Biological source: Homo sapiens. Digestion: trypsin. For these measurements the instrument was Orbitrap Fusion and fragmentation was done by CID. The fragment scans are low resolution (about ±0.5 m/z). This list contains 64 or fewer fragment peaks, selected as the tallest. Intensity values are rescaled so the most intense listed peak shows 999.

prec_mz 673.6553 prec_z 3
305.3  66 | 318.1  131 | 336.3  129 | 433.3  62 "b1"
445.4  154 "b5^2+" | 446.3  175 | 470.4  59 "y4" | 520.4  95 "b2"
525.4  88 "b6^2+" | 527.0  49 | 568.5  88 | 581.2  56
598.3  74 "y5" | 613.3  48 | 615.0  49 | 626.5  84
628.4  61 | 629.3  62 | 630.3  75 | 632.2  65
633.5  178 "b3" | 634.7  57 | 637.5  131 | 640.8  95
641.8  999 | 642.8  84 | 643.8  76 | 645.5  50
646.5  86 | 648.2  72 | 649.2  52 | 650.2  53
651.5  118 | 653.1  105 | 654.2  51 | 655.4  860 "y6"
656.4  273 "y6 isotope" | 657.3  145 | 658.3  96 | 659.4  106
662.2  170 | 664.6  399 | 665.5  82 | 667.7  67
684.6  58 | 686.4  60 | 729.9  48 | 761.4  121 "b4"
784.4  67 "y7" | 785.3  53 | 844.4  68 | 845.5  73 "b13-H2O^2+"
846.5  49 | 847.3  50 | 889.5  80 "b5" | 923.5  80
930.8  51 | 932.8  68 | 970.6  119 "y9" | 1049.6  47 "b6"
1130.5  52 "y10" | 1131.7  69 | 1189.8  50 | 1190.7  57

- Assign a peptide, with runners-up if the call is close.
  (tmtpro)-QSLQQC(cam)GEEGQSAHR
Match confidence: confident, 99%

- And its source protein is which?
  Rho family-interacting cell polarization regulator 1 (RIPOR1, Q6ZS17), residues 1186 to 1200.